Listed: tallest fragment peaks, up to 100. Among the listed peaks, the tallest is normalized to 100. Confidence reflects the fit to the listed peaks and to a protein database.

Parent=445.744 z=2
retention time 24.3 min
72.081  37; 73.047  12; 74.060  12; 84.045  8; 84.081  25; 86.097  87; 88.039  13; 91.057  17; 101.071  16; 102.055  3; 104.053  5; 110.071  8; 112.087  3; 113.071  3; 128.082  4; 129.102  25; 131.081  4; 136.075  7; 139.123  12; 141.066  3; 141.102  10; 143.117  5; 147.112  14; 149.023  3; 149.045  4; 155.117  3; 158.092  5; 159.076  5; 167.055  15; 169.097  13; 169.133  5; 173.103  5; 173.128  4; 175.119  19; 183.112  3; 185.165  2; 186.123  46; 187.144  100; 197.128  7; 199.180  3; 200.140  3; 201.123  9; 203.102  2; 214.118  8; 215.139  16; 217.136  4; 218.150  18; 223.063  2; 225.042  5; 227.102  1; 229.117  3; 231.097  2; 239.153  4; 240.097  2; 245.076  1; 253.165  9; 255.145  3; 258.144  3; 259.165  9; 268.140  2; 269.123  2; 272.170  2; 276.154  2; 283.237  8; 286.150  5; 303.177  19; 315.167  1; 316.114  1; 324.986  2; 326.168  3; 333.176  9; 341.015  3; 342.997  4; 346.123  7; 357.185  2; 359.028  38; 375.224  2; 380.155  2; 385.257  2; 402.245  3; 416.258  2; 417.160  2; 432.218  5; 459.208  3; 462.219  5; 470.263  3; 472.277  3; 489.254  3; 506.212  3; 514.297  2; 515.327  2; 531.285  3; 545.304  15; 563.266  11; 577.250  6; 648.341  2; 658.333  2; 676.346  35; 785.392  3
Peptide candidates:
1. TILTEDAK (prob. 99%)
PTMs: none | Formula: C38H67N9O15 | Theoretical neutral mass: 889.4757 Da | Backbone bonds with an ion: 6 of 7 | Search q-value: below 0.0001 | Measured neutral mass: 889.473 Da
Assignments: 74.060: a1; 84.045: imm. E-H2O; 84.081: imm. K-NH3; 86.097: imm. L/I; 88.039: imm. D; 102.055: imm. E; 129.102: y1-H2O; 147.112: y1; 187.144: a2; 197.128: b2-H2O; 200.140: y2-H2O; 201.123: y2-NH3; 215.139: b2; 218.150: y2; 315.167: y3-H2O; 316.114: internal EDA; 333.176: y3; 346.123: internal TED; 417.160: internal TEDA; 459.208: internal LTED; 462.219: y4; 563.266: y5; 676.346: y6

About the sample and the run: organism=Schistosoma mansoni. Recorded for this sample: material: male head; time: adult, 45 days after mouse infection; sex: male. Proteolysis was carried out with trypsin.